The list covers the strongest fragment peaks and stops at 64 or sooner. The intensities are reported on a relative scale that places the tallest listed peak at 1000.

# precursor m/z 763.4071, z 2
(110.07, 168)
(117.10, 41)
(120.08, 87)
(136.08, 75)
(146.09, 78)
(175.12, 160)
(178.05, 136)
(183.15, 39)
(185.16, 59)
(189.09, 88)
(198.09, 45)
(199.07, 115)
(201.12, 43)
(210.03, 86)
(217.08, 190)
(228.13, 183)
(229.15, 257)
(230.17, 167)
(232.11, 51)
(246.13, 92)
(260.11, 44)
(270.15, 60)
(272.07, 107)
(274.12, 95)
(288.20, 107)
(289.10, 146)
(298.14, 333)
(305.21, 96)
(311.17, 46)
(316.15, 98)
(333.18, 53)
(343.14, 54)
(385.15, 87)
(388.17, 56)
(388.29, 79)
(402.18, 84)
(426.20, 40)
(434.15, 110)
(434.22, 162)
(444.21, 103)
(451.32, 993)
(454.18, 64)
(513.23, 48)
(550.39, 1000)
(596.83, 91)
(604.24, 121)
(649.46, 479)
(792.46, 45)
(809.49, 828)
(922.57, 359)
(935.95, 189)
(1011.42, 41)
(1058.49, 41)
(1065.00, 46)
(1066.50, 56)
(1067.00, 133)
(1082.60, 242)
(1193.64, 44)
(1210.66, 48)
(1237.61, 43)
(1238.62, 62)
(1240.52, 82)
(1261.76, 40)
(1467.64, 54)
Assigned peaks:
y1	451.32
y2	550.39
y3	649.46
y4	809.49
y5	922.57
y6	1082.60
y7	1210.66
b2	217.08
b3	316.15
b4	444.21
b5	604.24
y4-NH3	792.46
y7-NH3	1193.64
b2-H2O	199.07
b3-H2O	298.14
b4-H2O	426.20
a2	189.09
TV internal	201.12
VQ internal	228.13
C[+57.0215]V-CO internal	232.11
C[+57.0215]L-CO internal	246.13
C[+57.0215]V internal	260.11
C[+57.0215]L internal	274.12
QC[+57.0215] internal	289.10
VQC[+57.0215] internal	388.17
QC[+57.0215]L internal	402.18
C[+57.0215]LC[+57.0215] internal	434.15
intact tag	305.21
Top hit: DTVQC[+57.0215]LC[+57.0215]VVK[+304.2071], firm, 99%
Modifications: carbamidomethylation on C5, carbamidomethylation on C7 and a TMTpro tag on K10
Elemental formula: C58[13C]7H113N15[15N]2O20S2
Share of listed intensity explained: 66%
Backbone bonds with an ion: 8 of 9
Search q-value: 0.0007
Source protein: Myelin-associated glycoprotein (Mag, P20917)
Taxon: Mus musculus
Order not shown by the fragments: D1-T2

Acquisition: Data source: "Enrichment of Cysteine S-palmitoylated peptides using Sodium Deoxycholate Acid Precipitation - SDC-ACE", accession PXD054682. The study's record names Acyrthosiphon pisum and Mus musculus. Sample details: material: tissue membrane protein fraction (pooled TMT mix of six tissues); tmt channels: kidney, heart, brain, liver, brown adipose tissue, white adipose tissue (2 replicates each), tissue mixture; extract: SDC-ACE enriched de-palmitoylated peptides; method: TMTpro labelling, high pH RP fractionation, Orbitrap Exploris 480, HCD; fraction: high pH fraction 04. Digested with trypsin. Fragmentation was done with HCD.